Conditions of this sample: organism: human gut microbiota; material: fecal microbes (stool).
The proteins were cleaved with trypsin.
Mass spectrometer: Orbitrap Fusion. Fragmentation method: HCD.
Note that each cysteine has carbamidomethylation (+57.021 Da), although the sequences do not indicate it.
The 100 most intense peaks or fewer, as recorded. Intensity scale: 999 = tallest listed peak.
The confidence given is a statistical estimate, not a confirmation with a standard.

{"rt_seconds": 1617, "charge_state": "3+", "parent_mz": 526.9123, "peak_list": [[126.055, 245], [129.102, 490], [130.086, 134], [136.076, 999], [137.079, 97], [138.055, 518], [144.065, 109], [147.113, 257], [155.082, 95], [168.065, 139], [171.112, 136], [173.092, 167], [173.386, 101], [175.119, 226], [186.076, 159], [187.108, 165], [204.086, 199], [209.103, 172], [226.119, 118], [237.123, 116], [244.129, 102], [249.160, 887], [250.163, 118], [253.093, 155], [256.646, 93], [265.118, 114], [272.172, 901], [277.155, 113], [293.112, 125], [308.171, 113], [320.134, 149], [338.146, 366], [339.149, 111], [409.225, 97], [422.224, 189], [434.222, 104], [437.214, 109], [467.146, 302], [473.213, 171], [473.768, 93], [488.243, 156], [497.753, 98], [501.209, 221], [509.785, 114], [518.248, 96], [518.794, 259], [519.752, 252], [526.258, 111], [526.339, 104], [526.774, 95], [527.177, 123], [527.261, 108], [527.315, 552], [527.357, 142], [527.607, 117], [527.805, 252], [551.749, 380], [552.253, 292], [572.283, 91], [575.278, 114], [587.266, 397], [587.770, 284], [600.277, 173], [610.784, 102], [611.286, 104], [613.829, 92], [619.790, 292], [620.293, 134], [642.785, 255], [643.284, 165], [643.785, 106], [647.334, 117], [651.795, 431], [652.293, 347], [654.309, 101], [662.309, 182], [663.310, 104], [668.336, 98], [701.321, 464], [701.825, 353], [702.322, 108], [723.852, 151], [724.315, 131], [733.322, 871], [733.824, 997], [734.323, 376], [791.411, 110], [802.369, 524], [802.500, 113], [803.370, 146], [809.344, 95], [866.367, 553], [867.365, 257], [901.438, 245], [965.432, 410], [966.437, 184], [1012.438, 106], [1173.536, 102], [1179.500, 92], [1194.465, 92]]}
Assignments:
175.119  y1+ +R
272.172  y2+ +P
488.243  y4+ +SE
575.278  y5+ +S
662.309  y6+ +S
809.344  y7+ +M[Oxidation]
866.367  y8+ +G
965.432  y9+ +V
551.749  y10++ +H
1173.536  y11+ +A
587.266  y11++
651.795  y12++ +E
733.322  y13++ +Y
277.155  b2+ +IY
802.369  y8-CH4SO+
901.438  y9-CH4SO+
519.752  y10-CH4SO++
619.790  y12-CH4SO++
642.785  y12-H2O++
701.321  y13-CH4SO++
724.315  y13-H2O++
249.160  a2+
308.171  int. AHV
320.134  int. EAH-H2O
338.146  int. EAH
437.214  int. EAHV
501.209  int. YEAH
136.076  imm. Y
137.079  imm. Y iso1
250.163  a2+ iso1
339.149  int. EAH iso1
552.253  y10++ iso1
587.770  y11++ iso1
620.293  y12-CH4SO++ iso1
643.284  y12-H2O++ iso1
643.785  y12-H2O++ iso2
652.293  y12++ iso1
663.310  y6+ iso1
701.825  y13-CH4SO++ iso1
702.322  y13-CH4SO++ iso2
733.824  y13++ iso1
734.323  y13++ iso2
803.370  y8-CH4SO+ iso1
867.365  y8+ iso1
966.437  y9+ iso1
Peptide call: IYEAHVGM[Oxidation]SSSEPR 0.99
Mods: oxidation on M8; Intensity explained: 62%; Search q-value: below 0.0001; Neutral mass: 1577.715 Da; Order not fixed by the main ion series: S11-E12